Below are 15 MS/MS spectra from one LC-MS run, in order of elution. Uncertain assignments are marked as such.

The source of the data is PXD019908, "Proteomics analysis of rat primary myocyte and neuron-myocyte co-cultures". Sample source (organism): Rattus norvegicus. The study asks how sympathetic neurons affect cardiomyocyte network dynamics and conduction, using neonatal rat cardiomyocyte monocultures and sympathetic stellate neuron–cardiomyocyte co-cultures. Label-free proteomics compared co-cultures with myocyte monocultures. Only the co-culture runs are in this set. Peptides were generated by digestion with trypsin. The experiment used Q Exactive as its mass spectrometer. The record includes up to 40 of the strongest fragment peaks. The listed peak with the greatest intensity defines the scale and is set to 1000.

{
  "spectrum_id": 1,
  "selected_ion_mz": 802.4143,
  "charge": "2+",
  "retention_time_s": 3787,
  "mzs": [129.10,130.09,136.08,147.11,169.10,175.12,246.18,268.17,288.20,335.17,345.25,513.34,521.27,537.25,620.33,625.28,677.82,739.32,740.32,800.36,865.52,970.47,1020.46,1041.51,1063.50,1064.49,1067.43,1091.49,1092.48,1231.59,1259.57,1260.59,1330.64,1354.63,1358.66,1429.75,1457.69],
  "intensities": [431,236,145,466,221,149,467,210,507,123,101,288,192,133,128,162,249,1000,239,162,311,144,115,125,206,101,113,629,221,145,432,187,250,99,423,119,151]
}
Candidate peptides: {"C[Pyro-carbamidomethyl]REPVNPPSAPAVVK": "70%"}
Labelled peaks: 147.11 y1, 246.18 y2, 345.25 y3, 513.34 y5, 865.52 y9, 625.28 b5, 739.32 b6, 1020.46 b9, 1091.49 b10, 1259.57 b12, 1358.66 b13, 129.10 y1-H2O, 130.09 y1-NH3, 537.25 b10-H2O 2+, 1063.50 a10, 1231.59 a12, 169.10 int. AP, 268.17 int. PAV, 521.27 int. PPSAPA

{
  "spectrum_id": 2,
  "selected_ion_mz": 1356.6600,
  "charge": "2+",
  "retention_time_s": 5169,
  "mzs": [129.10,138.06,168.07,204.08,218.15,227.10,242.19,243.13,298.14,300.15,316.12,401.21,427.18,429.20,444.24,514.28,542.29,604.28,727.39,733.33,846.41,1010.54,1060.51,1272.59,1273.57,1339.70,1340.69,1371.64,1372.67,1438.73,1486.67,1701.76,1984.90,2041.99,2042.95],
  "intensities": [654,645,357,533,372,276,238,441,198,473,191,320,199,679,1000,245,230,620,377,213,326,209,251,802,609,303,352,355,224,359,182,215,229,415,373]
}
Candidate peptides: {"LEGELKGPSVDVDVPDVDLEC[Carbamidomethyl]PEAK at M+2": "99%"}
Chemical formula: C116H188N28O44S
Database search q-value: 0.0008
Labelled peaks: 218.15 y2, 444.24 y4, 604.28 y5, 733.33 y6, 846.41 y7, 1060.51 y9, 1272.59 y11, 1371.64 y12, 1486.67 y13, 243.13 b2, 300.15 b3, 429.20 b4, 542.29 b5, 727.39 b7, 1010.54 b10, 1339.70 b13, 1438.73 b14, 129.10 y1-H2O, 401.21 a4, 514.28 a5, 227.10 int. PE, 242.19 int. LK, 298.14 int. PEA, 316.12 int. EGE, 427.18 int. DVPD

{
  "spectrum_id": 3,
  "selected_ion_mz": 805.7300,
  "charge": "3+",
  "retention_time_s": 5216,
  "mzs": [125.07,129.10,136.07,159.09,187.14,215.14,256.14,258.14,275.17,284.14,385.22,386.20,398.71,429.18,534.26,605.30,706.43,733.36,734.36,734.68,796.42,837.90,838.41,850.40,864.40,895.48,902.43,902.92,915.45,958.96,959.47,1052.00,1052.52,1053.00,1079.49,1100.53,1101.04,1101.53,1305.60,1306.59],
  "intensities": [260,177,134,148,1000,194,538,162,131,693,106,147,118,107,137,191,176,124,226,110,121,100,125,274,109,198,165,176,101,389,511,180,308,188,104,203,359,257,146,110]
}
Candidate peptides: {"TIPWLENRVPENTMQAMQQK at M+1": "80%"}
Labelled peaks: 275.17 y2, 534.26 y4, 605.30 y5, 733.36 y6, 864.40 y7, 1079.49 y9, 1305.60 y11, 837.90 y14 2+, 902.43 y15 2+, 958.96 y16 2+, 1052.00 y17 2+, 1100.53 y18 2+, 215.14 b2, 129.10 y1-H2O, 258.14 y2-NH3, 385.22 y3-H2O, 386.20 y3-NH3, 187.14 a2, 256.14 int. PW-CO, 284.14 int. PW, 159.09 W immonium, 734.36 y6 iso1, 838.41 y14 2+ iso1, 959.47 y16 2+ iso1

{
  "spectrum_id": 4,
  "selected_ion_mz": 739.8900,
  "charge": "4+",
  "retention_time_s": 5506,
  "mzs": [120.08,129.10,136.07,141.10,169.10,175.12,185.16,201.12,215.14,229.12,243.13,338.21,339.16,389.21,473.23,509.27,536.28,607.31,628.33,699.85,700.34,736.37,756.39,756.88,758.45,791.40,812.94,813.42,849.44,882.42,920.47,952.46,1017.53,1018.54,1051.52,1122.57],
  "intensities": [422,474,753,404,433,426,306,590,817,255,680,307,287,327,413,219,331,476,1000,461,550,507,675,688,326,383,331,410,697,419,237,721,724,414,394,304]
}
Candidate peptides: {"KDQTPGKGTLEDQIIQANPALEAFGNAK at M+2": "85%"}
Chemical formula: C128H208N36O44
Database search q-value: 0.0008
Labelled peaks: 389.21 y4, 536.28 y5, 607.31 y6, 736.37 y7, 849.44 y8, 920.47 y9, 1017.53 y10, 509.27 y10 2+, 473.23 b4, 699.85 b13 2+, 756.39 b14 2+, 812.94 b15 2+, 129.10 y1-H2O, 201.12 y2-NH3, 120.08 F immonium

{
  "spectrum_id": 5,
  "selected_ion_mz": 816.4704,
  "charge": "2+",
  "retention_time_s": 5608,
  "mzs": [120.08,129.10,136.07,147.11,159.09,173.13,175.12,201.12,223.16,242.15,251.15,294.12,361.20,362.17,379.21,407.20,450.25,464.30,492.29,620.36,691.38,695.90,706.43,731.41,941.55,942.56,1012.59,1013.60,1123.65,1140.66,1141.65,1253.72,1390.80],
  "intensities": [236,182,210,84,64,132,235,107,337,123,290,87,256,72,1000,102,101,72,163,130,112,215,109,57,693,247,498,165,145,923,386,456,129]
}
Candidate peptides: {"LQHIQAPLSWALVR": "99%"}
Chemical formula: C76H122N22O18
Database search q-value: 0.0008
Labelled peaks: 175.12 y1, 731.41 y6, 941.55 y8, 1012.59 y9, 1140.66 y10, 1253.72 y11, 1390.80 y12, 695.90 y12 2+, 242.15 b2, 379.21 b3, 492.29 b4, 620.36 b5, 691.38 b6, 361.20 b3-H2O, 362.17 b3-NH3, 464.30 a4, 173.13 int. LS-CO, 201.12 int. LS, 223.16 int. HI-CO, 251.15 int. HI, 159.09 W immonium

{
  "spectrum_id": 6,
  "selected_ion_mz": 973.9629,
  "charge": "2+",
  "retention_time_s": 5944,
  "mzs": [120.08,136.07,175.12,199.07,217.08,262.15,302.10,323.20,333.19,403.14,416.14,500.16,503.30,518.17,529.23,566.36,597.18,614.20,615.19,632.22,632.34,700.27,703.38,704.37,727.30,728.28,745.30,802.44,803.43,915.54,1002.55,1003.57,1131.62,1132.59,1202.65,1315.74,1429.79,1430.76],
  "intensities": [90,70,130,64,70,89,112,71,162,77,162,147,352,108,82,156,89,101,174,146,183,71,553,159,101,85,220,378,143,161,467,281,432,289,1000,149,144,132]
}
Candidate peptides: {"DTN[Deamidated]GENIAESLVAEGLASR": "95%"}
Chemical formula: C79H131N23O34
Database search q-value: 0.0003
Labelled peaks: 175.12 y1, 262.15 y2, 333.19 y3, 503.30 y5, 632.34 y6, 703.38 y7, 802.44 y8, 915.54 y9, 1002.55 y10, 1131.62 y11, 1202.65 y12, 1315.74 y13, 1429.79 y14, 217.08 b2, 518.17 b5, 632.22 b6, 745.30 b7, 199.07 b2-H2O, 500.16 b5-H2O, 614.20 b6-H2O, 615.19 b6-NH3, 727.30 b7-H2O, 728.28 b7-NH3

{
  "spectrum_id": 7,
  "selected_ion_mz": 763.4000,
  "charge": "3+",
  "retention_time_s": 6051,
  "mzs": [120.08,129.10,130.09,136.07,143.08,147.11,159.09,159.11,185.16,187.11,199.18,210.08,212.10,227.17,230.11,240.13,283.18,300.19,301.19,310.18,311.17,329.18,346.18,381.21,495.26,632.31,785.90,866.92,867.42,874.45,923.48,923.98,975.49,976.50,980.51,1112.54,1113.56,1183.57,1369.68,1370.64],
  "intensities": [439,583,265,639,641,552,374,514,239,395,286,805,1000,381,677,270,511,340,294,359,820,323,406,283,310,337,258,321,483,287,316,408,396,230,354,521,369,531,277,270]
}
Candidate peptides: {"AASVLLYSLWAHTELHNAYK at M+1": "99%"}
Chemical formula: C107H159N27O29
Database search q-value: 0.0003
Labelled peaks: 147.11 y1, 310.18 y2, 381.21 y3, 495.26 y4, 632.31 y5, 874.45 y7, 975.49 y8, 1112.54 y9, 1183.57 y10, 866.92 y14 2+, 923.48 y15 2+, 143.08 b2, 230.11 b3, 329.18 b4, 129.10 y1-H2O, 130.09 y1-NH3, 212.10 b3-H2O, 311.17 b4-H2O, 980.51 b18-H2O 2+, 301.19 a4, 159.11 int. SV-CO, 187.11 int. SV, 199.18 int. LL-CO, 227.17 int. LL, 136.07 Y immonium, 159.09 W immonium, 867.42 y14 2+ iso1, 923.98 y15 2+ iso1

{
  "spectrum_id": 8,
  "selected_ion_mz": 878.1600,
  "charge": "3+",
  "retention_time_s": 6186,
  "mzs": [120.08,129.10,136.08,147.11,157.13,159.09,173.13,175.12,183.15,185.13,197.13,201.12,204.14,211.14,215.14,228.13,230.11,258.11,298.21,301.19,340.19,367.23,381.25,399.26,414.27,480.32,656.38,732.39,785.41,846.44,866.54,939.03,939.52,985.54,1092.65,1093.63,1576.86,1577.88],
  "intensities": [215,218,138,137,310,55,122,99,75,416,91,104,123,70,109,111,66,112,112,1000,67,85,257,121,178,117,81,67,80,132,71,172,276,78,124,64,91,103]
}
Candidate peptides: {"ALLTVQEPPSFVKEPEPLEILPGK at M+1": "90%"}
Chemical formula: C123H199N27O36
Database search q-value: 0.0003
Labelled peaks: 147.11 y1, 204.14 y2, 301.19 y3, 414.27 y4, 866.54 y8, 939.03 y17 2+, 185.13 b2, 298.21 b3, 399.26 b4, 129.10 y1-H2O, 381.25 b4-H2O, 480.32 b5-H2O, 157.13 a2, 173.13 int. TV-CO, 183.15 int. PL-CO, 197.13 int. LT-H2O, 201.12 int. TV, 211.14 int. PL, 215.14 int. LT, 230.11 int. QE-CO, 258.11 int. QE, 340.19 int. EPL, 656.38 int. PPSFVK, 120.08 F immonium, 939.52 y17 2+ iso1

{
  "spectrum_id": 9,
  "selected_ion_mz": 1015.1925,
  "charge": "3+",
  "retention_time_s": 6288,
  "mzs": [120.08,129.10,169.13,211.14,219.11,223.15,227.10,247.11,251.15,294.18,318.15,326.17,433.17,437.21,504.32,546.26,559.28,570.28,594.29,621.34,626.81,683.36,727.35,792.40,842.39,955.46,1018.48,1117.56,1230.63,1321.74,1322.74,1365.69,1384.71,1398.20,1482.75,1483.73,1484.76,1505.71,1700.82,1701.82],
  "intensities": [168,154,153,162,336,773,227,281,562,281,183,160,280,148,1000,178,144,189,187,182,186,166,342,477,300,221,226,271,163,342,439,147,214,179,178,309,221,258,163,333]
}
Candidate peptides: not identified

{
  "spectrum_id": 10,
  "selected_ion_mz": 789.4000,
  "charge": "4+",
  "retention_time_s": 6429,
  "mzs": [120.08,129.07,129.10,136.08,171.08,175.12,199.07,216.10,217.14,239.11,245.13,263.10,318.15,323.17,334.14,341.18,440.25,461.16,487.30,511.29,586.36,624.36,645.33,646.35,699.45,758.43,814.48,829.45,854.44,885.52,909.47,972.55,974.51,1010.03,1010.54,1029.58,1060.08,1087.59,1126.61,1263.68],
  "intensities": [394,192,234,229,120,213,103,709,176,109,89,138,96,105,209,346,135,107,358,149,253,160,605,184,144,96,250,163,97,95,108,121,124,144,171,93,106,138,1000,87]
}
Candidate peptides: {"TNFDAFPDKVAIQLN[Deamidated]DTHPSLAIPELMR": "50%", "TNFDAFPDKVAIQLNDTHPSLAIPELMR at M+1": "25%"}
The 1 Da shift has two readings: isotope or deamidation.
Labelled peaks for the leading candidate: 175.12 y1, 645.33 y5, 323.17 y5 2+, 758.43 y6, 829.45 y7, 1029.58 y9, 1126.61 y10, 1263.68 y11, 854.44 y15 2+, 1010.54 y18 2+, 1060.08 y19 2+, 216.10 b2, 909.47 y16-H2O 2+, 199.07 b2-NH3, 461.16 b4-NH3, 239.11 int. TH, 245.13 int. FP, 263.10 int. FD, 334.14 int. FDA, 341.18 int. PDK, 511.29 int. PDKVA, 624.36 int. PDKVAI, 120.08 F immonium

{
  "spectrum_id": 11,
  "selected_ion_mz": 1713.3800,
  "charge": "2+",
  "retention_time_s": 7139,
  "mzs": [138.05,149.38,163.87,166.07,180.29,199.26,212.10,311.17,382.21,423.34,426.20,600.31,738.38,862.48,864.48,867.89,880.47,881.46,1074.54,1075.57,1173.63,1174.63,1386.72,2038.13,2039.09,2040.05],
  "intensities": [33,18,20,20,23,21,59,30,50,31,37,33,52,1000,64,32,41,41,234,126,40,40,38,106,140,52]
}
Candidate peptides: {"ALQDPNVAAFMVEPIQGEAGVIVPDPGYLTGVR at M+2": "50%", "ALQDPNVAAFMVEPIQ[Deamidated]GEAGVIVPDPGYLTGVR at M+1": "5%"}
The 1 Da shift has two readings: isotope or deamidation.
Labelled peaks for the leading candidate: 862.48 y8, 1074.54 y10, 1173.63 y11, 2038.13 y20, 738.38 b7, 880.47 b9, 1075.57 y21-NH3 2+, 212.10 int. PN, 426.20 int. DPNV

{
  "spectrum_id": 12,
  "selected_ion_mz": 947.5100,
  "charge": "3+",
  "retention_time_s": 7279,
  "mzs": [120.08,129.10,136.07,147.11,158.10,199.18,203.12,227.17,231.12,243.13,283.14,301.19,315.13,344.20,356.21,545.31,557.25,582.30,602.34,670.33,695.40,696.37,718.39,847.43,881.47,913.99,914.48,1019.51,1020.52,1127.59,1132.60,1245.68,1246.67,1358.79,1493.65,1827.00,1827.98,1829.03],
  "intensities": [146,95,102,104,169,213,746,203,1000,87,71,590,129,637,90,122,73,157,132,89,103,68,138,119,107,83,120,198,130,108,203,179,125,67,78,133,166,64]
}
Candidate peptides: {"MVLLEGGEALPFSHLILATGSTGPFPGK at M+1": "90%"}
Chemical formula: C131H207N31O37S
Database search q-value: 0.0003
Labelled peaks: 147.11 y1, 301.19 y3, 545.31 y5, 602.34 y6, 847.43 y9, 1019.51 y11, 1132.60 y12, 1245.68 y13, 1358.79 y14, 1827.00 y18, 913.99 y18 2+, 1127.59 y23 2+, 231.12 b2, 344.20 b3, 129.10 y1-H2O, 203.12 a2, 199.18 int. LL-CO, 227.17 int. LL, 243.13 int. LE, 315.13 int. GGEA, 582.30 int. PFSHL, 120.08 F immonium, 914.48 y18 2+ iso1

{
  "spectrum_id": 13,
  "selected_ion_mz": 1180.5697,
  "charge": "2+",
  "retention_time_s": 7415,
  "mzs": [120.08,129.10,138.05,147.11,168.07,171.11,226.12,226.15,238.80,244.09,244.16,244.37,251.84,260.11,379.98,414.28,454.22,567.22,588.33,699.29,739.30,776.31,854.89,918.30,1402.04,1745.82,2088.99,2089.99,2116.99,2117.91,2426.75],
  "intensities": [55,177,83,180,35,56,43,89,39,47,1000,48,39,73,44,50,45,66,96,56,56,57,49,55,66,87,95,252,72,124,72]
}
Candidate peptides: {"VAMQDATAQMAMLQFISSGLPK + a sodium ion in place of a proton (+21.982 Da) (site open)": "40%"}
Labelled peaks: 147.11 y1, 244.16 y2, 588.33 y6, 171.11 b2, 567.22 b5, 739.30 b7, 2116.99 b20, 129.10 y1-H2O, 226.15 y2-H2O, 2088.99 a20, 260.11 int. MQ, 120.08 F immonium

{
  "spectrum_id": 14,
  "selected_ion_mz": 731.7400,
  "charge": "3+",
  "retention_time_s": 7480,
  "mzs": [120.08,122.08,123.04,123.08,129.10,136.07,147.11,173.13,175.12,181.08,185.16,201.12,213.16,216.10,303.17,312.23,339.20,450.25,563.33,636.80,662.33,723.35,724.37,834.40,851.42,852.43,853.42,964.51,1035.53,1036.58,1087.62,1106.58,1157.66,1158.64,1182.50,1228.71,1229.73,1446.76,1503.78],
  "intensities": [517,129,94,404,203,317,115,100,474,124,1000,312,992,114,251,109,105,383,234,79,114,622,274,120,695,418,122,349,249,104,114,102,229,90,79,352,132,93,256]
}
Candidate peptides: {"VLVIGAHGPLEAALQC[Carbamidomethyl]LFQR at M+1": "99%"}
Chemical formula: C99H162N28O26S
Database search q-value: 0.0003
Labelled peaks: 175.12 y1, 303.17 y2, 450.25 y3, 563.33 y4, 723.35 y5, 851.42 y6, 964.51 y7, 1035.53 y8, 1106.58 y9, 213.16 b2, 312.23 b3, 1157.66 b12, 1228.71 b13, 834.40 y6-NH3, 185.16 a2, 120.08 F immonium

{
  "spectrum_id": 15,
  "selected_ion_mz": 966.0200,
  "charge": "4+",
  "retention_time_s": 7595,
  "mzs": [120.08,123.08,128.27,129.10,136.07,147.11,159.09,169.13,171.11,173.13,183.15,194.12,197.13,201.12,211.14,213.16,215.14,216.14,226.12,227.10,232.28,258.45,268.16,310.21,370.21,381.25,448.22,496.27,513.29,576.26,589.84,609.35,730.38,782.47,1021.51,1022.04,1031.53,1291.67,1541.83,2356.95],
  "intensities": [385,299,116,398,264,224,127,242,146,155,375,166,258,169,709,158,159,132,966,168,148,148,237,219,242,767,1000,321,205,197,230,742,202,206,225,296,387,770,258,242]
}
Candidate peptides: {"LPVALDPGSKISIVVETVYTHVLHPYPTQITQSEK at M+1": "90%"}
Chemical formula: C177H283N43O53
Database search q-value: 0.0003
Labelled peaks: 147.11 y1, 1031.53 y9, 1291.67 y11, 1021.51 y17 2+, 211.14 b2, 310.21 b3, 381.25 b4, 609.35 b6, 589.84 b12 2+, 129.10 y1-H2O, 183.15 a2, 268.16 int. PVA, 370.21 int. PGSK, 136.07 Y immonium